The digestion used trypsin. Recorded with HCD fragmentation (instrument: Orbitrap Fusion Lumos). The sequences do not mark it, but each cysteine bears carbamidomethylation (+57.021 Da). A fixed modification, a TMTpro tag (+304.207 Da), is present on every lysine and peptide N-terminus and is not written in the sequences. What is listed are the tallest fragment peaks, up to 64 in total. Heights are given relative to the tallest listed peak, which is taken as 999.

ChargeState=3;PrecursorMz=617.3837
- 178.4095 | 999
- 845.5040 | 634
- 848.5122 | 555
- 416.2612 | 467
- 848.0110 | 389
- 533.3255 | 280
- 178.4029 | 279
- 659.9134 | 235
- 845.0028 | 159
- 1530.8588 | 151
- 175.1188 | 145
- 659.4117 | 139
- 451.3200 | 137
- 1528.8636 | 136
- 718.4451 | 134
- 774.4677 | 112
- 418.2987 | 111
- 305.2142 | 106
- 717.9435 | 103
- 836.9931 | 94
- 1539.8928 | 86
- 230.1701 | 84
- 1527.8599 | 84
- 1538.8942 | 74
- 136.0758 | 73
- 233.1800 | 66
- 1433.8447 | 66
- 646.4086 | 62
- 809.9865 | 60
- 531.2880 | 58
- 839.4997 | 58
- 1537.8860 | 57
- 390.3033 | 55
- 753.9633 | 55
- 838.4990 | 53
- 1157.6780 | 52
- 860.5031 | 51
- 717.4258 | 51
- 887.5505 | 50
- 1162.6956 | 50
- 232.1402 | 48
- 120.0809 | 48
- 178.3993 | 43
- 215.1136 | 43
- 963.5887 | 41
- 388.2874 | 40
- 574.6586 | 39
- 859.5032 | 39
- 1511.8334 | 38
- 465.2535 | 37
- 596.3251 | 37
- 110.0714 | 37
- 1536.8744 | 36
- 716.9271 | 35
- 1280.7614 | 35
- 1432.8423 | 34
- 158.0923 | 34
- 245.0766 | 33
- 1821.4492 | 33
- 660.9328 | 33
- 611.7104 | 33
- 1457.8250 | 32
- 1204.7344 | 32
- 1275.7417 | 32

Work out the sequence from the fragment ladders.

Precursor (3+) at m/z 617.3837: neutral mass 1849.129 Da.

Here is the y series, read from the C-terminus and starting from water plus a proton (19.018):
y1 175.1188: +156.1010 = R
y2 232.1402: +57.0214 = G
y4 416.2612: +184.1210 = tentatively A + L/I, order unknown
y5 531.2880: +115.0268 = D
y6 963.5887: +432.3007 = K(+304.21)
y8 1204.7344: +241.1457 = tentatively L/I + Q, order unknown
y10 1432.8423: +228.1079 = tentatively D + L/I, or E + V, or M + P, order unknown
From the last y ion to the intact peptide (MH+): 417.29 = L/I with the terminal +304.21

Start at 1.007 (a proton) and follow the b series from the N-terminus:
b1 418.2987: +417.2914 = L/I with the terminal +304.21
b2 533.3255: +115.0268 = D
b3 646.4086: +113.0831 = L/I
b4 774.4677: +128.0591 = Q
b5 887.5505: +113.0828 = L/I

That gives LDLQLKD{184.1210}GR; these steps do not settle the rest. Each L may be isoleucine.

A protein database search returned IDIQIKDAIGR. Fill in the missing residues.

184.1210 = AI (calculated 184.121)
The whole peptide comes to 1849.128 Da, against 1849.129 measured.

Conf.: 0.99
Annotated peaks: 158.0923 y1-17, 175.1188 y1, 215.1136 y2-17, 232.1402 y2, 305.2142 whole tag, 390.3033 a1, 416.2612 y4, 418.2987 b1, 531.2880 y5, 533.3255 b2, 611.7104 prec-17^3+, 646.4086 b3, 659.4117 y9^2+, 716.9271 y10^2+, 717.4258 y10^2+ isotope, 717.9435 b7^2+, 718.4451 b7^2+ isotope, 774.4677 b4, 887.5505 b5, 963.5887 y6, 1204.7344 y8, 1432.8423 y10